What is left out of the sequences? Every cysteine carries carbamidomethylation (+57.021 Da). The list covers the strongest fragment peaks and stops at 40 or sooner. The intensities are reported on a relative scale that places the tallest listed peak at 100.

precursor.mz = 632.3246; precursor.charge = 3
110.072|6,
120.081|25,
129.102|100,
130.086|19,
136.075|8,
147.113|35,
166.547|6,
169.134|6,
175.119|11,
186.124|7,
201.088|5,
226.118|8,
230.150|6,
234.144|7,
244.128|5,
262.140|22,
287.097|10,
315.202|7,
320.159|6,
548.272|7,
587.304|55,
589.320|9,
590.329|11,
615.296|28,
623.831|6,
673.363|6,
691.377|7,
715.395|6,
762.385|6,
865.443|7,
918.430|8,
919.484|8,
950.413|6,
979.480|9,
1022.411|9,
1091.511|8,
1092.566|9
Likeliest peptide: KGSVSFVIDCSKPVEDK
Confidence: good, 90%
Mods: only the fixed ones
Calculated mass: 1893.9506 Da
Mass error: +0.7 ppm
Share of listed intensity explained: 55%
Cleavages seen: 5 of 16
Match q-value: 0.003
Neutral mass: 1893.952 Da
Order not shown by the fragments: K1-G2, S3-S11, P13-E15
Ion assignments: 120.081 imm F, 129.102 y1-H2O, 130.086 y1-NH3, 147.113 y1, 186.124 b2, 244.128 y2-H2O, 262.140 y2, 587.304 y5, 715.395 y6

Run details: The digesting enzyme was trypsin. Recorded on Q Exactive.